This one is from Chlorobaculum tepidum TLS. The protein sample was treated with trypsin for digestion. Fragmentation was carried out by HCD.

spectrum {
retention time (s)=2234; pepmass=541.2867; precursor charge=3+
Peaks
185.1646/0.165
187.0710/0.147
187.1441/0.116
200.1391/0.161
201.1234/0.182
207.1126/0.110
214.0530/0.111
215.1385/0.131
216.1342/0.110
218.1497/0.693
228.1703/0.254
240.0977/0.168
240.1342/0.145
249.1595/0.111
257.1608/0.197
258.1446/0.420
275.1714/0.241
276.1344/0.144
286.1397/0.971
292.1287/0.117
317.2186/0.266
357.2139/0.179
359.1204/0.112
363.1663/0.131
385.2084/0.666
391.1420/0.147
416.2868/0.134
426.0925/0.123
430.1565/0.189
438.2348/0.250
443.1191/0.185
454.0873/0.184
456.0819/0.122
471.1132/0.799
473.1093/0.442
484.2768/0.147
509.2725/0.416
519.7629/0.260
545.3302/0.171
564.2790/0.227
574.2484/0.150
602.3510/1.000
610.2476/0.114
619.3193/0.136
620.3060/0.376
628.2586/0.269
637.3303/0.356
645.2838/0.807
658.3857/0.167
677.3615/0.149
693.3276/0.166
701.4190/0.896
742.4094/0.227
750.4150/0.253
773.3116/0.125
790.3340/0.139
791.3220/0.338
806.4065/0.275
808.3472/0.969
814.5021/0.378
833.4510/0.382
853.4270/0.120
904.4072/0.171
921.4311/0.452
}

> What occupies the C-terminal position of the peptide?
Alanine, A.

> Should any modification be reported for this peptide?
No, none.

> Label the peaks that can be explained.
218.1497  y2
317.2186  y3
416.2868  y4
545.3302  y5
602.3510  y6
701.4190  y7
814.5021  y8
216.1342  b2
574.2484  b5
645.2838  b6
808.3472  b7
921.4311  b8
200.1391  y2-H2O
201.1234  y2-NH3
628.2586  b6-NH3
790.3340  b7-H2O
791.3220  b7-NH3
904.4072  b8-NH3
187.0710  internal-GE
228.1703  internal-VK
286.1397  internal-VGE
359.1204  internal-DEN
385.2084  internal-VGEV
430.1565  internal-DENA

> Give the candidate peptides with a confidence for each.
#1 SKDENAYIVGEVVKA: 0.99

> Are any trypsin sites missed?
The number of missed sites is 2: after K2 and K14.

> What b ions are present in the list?
b2, b5, b6, b7 and b8.